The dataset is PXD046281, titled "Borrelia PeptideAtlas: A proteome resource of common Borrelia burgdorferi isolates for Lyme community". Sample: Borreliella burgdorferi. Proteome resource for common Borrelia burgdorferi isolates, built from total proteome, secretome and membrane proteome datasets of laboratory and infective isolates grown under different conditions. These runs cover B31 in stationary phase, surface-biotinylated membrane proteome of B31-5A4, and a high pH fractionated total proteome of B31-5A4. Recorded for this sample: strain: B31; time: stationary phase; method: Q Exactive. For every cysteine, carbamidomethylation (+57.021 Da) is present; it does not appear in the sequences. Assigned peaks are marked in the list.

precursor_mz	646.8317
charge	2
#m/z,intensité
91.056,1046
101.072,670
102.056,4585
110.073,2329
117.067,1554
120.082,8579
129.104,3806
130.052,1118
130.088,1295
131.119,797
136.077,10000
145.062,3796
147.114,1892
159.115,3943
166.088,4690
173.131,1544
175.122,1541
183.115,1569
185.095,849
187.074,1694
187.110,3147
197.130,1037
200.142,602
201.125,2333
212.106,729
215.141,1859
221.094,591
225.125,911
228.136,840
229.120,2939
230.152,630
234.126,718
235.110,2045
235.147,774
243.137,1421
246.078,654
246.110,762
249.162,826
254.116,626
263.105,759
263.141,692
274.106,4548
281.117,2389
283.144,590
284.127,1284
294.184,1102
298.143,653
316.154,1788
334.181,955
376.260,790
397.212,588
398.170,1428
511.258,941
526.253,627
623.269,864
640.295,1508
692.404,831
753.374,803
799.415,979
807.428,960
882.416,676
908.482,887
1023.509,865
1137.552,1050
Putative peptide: no confident match
Observed mass: 1291.649 Da